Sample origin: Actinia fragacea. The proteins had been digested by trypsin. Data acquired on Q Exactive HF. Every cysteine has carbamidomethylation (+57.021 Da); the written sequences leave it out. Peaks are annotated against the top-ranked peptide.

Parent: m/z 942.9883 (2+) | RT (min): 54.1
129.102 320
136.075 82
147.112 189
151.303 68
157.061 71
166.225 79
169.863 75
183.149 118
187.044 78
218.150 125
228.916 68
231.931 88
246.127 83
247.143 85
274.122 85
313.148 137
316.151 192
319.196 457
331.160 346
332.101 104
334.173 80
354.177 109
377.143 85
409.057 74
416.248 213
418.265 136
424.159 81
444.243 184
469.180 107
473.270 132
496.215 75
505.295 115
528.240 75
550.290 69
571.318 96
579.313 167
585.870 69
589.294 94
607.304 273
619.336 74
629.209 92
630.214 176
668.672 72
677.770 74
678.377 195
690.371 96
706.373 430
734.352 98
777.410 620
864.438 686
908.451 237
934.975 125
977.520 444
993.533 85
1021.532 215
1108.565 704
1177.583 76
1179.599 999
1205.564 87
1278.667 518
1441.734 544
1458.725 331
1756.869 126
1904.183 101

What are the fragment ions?
y12+ (1179.599), b10+ (1108.565), y9+ (864.438), b7+ (777.410), y14+ (1441.734), y13+ (1278.667), y3+ (319.196), y10+ (977.520), b6+ (706.373), b3+ (331.160), y1-H2O+ (129.102), b5+ (607.304), b8+ (908.451), b9+ (1021.532), a4+ (416.248), a6+ (678.377), int SDI (316.151), y1+ (147.112), b4+ (444.243), a5+ (579.313), b3-H2O+ (313.148), y4+ (418.265), y17+ (1756.869), y2+ (218.150), y5+ (505.295), b14++ (734.352), y7+ (690.371), b5-H2O+ (589.294), a9+ (993.533), Y immonium (136.075), int YVA (334.173), b11-H2O+ (1177.583), y6+ (619.336)

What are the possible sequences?
KSDIYVAMLSSANSVTAK
Chance of being right: 99%

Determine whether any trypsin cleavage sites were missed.
The chain stayed uncut after K1, which makes 1.